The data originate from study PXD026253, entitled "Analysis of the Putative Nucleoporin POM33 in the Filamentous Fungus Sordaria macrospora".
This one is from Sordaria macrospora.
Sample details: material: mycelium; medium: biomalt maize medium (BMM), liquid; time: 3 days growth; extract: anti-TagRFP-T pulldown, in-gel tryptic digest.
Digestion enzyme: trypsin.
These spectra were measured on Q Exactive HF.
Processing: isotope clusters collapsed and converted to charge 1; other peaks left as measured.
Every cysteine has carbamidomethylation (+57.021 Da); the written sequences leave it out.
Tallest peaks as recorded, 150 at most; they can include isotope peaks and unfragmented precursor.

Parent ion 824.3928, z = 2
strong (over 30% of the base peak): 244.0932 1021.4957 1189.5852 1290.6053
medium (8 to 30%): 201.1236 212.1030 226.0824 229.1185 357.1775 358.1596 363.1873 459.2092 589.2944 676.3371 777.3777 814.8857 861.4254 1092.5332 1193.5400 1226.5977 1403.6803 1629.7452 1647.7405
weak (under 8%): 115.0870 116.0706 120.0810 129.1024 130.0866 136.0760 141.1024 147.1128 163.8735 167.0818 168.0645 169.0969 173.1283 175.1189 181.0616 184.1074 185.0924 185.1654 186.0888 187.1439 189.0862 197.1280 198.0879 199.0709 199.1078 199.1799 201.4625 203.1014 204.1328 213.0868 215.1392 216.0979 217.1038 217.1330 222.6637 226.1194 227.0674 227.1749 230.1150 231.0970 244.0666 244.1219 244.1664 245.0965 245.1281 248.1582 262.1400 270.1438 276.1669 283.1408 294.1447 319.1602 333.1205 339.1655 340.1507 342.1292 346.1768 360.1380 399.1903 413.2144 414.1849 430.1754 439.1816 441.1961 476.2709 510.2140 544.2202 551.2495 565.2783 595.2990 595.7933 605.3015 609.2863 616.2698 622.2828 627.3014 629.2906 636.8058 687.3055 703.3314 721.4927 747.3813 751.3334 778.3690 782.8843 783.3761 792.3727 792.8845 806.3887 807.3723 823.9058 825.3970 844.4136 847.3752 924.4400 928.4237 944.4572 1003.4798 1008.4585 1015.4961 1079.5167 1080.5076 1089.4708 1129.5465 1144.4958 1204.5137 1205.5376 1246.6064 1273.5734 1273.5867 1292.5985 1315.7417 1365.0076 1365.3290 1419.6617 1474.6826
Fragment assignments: 175.12 y1 +R, 276.17 y2 +T, 589.29 y5 +PSE, 777.38 y7 +TS, 924.44 y8 +F, 1021.50 y9 +P, 1092.53 y10 +A, 1189.59 y11 +P, 595.30 y11 2+, 229.12 b2 +VE, 358.16 b3 +E, 459.21 b4 +T, 627.30 b6 +PA, 1003.48 y9-H2O, 340.15 b3-H2O, 441.20 b4-H2O, 609.29 b6-H2O, 201.12 a2, 141.10 int(PA-CO), 167.08 int(SP-H2O), 169.10 int(PA), 185.09 int(SP), 189.09 int(TS), 199.11 int(TP), 203.10 int(ET-CO), 213.09 int(ET-H2O), 217.13 int(PF-CO), 231.10 int(ET), 245.13 int(PF), 270.14 int(TPA), 342.13 int(EET-H2O), 346.18 int(PFT), 360.14 int(EET), 399.19 int(ETPA), 120.08 immonium F
Top hit: VEETPAPFTSPSETR [very strong]
PTMs: none
Backbone bonds with an ion: 10 of 14
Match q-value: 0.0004